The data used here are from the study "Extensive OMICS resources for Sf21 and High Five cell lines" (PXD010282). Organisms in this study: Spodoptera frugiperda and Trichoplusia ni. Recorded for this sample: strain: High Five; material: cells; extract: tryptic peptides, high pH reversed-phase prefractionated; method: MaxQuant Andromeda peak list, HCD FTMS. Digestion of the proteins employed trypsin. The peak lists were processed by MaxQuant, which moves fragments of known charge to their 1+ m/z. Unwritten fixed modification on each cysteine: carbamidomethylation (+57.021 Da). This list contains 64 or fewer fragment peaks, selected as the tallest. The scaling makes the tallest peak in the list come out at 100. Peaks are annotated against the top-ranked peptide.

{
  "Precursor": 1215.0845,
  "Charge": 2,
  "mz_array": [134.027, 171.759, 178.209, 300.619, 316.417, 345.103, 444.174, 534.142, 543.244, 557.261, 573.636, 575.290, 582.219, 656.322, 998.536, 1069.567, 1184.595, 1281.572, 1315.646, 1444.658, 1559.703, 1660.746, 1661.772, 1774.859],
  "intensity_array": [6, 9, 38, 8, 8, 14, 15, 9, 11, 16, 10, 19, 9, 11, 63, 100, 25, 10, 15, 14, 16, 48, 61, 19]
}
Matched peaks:
| m/z | ion |
|---|---|
| 575.290 | y_5 |
| 998.536 | y_9 |
| 1069.567 | y_10 |
| 1184.595 | y_11 |
| 1315.646 | y_12 |
| 1444.658 | y_13 |
| 1559.703 | y_14 |
| 1660.746 | y_15 |
| 557.261 | b_5 |
| 656.322 | b_6 |
| 345.103 | internal DND |
Suggested sequence: IVDNDVITDEMDAPNVINNATR
Posterior probability: 0.90
Modified residues: none
Elemental formula: C100H165N29O39S
Calculated mass: 2428.1540 Da
Error: +0.2 ppm
Bonds covered: 10 of 21
Neutral mass: 2428.154 Da
Residues the ladder does not order: I1-D5, P14-I17, N18-R22